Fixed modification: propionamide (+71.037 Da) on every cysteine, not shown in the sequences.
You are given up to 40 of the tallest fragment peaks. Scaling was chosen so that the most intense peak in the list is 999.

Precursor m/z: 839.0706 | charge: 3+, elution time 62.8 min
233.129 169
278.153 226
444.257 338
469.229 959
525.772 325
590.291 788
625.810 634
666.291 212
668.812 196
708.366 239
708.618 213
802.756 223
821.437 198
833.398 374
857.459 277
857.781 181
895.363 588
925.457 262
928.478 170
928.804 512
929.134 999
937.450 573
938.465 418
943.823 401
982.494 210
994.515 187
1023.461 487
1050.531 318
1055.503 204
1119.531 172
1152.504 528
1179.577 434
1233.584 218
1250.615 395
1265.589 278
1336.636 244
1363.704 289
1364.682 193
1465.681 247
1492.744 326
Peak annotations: 278.153 = y2, 666.291 = y5, 895.363 = y7, 1023.461 = y8, 1152.504 = y9, 1265.589 = y10, 1336.636 = y11, 668.812 = y11²⁺, 1465.681 = y12, 937.450 = b8, 469.229 = b8²⁺, 1050.531 = b9, 525.772 = b9²⁺, 1179.577 = b10, 590.291 = b10²⁺, 1250.615 = b11, 625.810 = b11²⁺, 1363.704 = b12, 1492.744 = b13, 925.457 = b16²⁺, 1055.503 = b18²⁺, 1119.531 = b19²⁺, 1233.584 = b11-NH3, 833.398 = parent-NH3³⁺
Shortlist: {"RAHLSENELEALEKNDMEQMK": "confident, 99%"}
Modified residues: none
Chemical formula: C103H171N31O38S2
Monoisotopic mass: 2514.1843 Da
Share of listed intensity explained: 65%
Observed mass: 2514.190 Da

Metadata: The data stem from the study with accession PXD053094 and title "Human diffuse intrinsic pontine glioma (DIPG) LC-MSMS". Sample species: Homo sapiens. Whole-cell lysates of DIPG cells immunoprecipitated with anti-Flag affinity gel, eluates run on SDS-PAGE, Coomassie-stained bands excised, in-gel digested and analysed by LC-MS/MS on a Q Exactive HF; database search against human UniProt at 1% FDR. Recorded for this sample: material: anti-Flag immunoprecipitate from whole-cell lysate; extract: Flag affinity pull-down, SDS-PAGE gel bands. Protease: trypsin. Data were collected with HCD fragmentation on Q Exactive HF.